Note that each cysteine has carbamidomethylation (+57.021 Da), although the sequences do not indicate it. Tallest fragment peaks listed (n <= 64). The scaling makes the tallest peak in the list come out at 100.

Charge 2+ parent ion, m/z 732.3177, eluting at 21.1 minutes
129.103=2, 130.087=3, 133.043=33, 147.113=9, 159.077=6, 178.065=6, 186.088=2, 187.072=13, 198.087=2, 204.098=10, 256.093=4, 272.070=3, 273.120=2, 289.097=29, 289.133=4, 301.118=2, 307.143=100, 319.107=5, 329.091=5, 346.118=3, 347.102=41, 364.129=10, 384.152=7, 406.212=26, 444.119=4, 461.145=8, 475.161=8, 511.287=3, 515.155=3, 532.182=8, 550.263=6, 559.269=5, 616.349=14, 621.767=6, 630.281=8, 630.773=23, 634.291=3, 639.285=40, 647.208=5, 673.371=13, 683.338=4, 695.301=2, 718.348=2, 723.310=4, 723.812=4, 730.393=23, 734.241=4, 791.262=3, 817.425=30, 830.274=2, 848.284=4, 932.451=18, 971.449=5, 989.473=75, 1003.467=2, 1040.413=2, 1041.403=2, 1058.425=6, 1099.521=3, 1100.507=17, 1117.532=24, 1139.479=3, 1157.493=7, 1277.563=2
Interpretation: DACQGDSGGPLVCK
P(correct): 99%
Not ruled out: none
Modified residues: only the fixed ones
Formula: C57H94N18O23S2
Mass error: +1.9 ppm
Intensity explained: 89%
Neutral mass: 1462.621 Da
Stretches of unproven order: D1-A2, P10-L11
Fragment assignments:
147.113: y1
307.143: y2
406.212: y3
616.349: y5
673.371: y6
730.393: y7
817.425: y8
932.451: y9
989.473: y10
1117.532: y11
559.269: y11^2
1277.563: y12
639.285: y12^2
187.072: b2
347.102: b3
475.161: b4
532.182: b5
647.208: b6
734.241: b7
791.262: b8
848.284: b9
1058.425: b11
1157.493: b12
129.103: y1-18
130.087: y1-17
289.133: y2-18
1099.521: y11-18
1100.507: y11-17
550.263: y11-18^2
630.281: y12-18^2
630.773: y12-17^2
329.091: b3-18
515.155: b5-17
830.274: b9-18
1040.413: b11-18
1041.403: b11-17
1139.479: b12-18
159.077: a2
319.107: a3
723.310: precursor-18^2
186.088: internal-QG
289.097: internal-CQ
346.118: internal-CQG
461.145: internal-CQGD
133.043: imm. C(cam)
723.812: precursor-18^2 iso1

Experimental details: Recorded for this sample: run type: standard. Peptides were fragmented with HCD. The sample consists of synthetic peptides.